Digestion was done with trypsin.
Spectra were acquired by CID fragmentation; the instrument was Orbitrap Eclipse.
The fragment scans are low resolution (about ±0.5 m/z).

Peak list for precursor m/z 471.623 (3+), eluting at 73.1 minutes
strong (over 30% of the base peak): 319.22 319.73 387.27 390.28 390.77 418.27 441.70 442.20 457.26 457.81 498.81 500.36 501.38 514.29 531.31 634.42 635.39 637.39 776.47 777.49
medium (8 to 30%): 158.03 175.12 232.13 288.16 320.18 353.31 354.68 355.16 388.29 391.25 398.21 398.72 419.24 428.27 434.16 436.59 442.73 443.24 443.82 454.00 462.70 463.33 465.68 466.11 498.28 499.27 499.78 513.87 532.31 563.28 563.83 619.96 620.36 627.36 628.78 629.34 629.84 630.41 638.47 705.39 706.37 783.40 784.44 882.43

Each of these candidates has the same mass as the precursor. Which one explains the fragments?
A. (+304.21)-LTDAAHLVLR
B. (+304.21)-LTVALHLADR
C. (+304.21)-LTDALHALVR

(+304.21)-LTDAAHLVLR, option A. Matched b and y fragment ions: 17 for A, 5 for B and 10 for C.

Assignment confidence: 99%
Identified fragments: {"a1 or y7^2+": 390.28, "y4": 500.36, "b3": 634.42, "y5^2+": 319.22, "b5": 776.47, "b6^2+": 457.26, "b1": 418.27, "y3": 387.27, "b3 13C": 635.39, "y5": 637.39, "b5 13C": 777.49, "b7^2+": 514.29, "y9^2+": 498.28, "p-H2O^3+": 465.68, "b4": 705.39, "y2": 288.16, "b8^2+": 563.28, "y1": 175.12, "b9^2+": 619.96, "y6^2+": 354.68}